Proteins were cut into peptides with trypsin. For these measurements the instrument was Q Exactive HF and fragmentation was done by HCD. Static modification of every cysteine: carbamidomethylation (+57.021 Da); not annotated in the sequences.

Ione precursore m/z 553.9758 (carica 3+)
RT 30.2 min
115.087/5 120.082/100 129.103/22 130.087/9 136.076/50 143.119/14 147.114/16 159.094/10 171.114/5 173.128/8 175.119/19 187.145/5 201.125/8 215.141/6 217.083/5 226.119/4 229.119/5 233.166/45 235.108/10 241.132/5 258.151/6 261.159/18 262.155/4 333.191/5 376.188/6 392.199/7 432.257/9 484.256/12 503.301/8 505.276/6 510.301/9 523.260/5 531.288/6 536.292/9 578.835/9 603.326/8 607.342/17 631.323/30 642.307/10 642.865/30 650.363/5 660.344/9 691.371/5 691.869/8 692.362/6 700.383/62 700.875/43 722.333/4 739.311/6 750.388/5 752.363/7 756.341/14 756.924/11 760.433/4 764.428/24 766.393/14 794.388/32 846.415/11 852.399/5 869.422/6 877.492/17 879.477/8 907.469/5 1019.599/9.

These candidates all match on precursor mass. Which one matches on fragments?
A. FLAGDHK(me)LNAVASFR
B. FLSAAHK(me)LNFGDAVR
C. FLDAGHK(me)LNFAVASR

FLDAGHK(me)LNFAVASR, option C.

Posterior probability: 0.90
Fragment assignments: 120.082 F immonium | 143.119 internal AV-CO | 171.114 internal AV | 175.119 y1+ | 201.125 internal LD-CO | 229.119 internal LD | 233.166 a2+ | 261.159 b2+ | 262.155 y2+ | 333.191 y3+ | 376.188 b3+ | 432.257 y4+ | 503.301 y5+ | 510.301 y9++ | 578.835 y10++ | 607.342 y11++ | 642.865 y12++ | 650.363 y6+ | 691.371 b13-NH3++ | 691.869 y13-NH3++ | 700.383 y13++ | 756.924 y14++ | 766.393 b7-NH3+ | 877.492 y8+ | 879.477 b8-NH3+ | 1019.599 y9+